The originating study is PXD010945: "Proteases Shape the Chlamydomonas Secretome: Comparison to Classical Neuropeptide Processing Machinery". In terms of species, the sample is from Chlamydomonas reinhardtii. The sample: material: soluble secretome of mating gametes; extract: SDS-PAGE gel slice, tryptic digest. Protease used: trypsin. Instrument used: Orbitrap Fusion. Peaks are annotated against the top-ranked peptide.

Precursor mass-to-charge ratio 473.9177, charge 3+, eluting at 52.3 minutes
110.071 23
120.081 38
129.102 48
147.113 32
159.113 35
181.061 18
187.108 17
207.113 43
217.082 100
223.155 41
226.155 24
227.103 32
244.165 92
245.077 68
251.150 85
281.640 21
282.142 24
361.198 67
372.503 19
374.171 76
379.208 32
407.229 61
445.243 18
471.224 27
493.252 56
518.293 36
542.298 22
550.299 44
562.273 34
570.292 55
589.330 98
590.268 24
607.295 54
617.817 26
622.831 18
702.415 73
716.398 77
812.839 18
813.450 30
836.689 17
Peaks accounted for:
147.113 y_1 +K
244.165 y_2 +P
716.398 y_6
813.450 y_7 +P
407.229 y_7^2
251.150 b_2 +HL
379.208 b_3 +Q
493.252 b_4 +N
607.295 b_5 +N
129.102 y_1-H2O
226.155 y_2-H2O
361.198 b_3-H2O
590.268 b_5-NH3
223.155 a_2
227.103 internal-PE
374.171 internal-PEF
471.224 internal-PPEF
570.292 internal-PPEFV
110.071 H immonium
120.081 F immonium
Sequences that fit:
1. HLQNNPPEFVPK [0.99]
PTMs: none | Error: +0.4 ppm | Intensity explained: 56% | Bond coverage: 7 of 11 | Protein match: Peptidase M20 dimerisation domain-containing protein (CHLRE_02g105500v5, A8I459) | Residues: 26-37 | Residues whose order the peaks leave open: H1-L2, P7-V10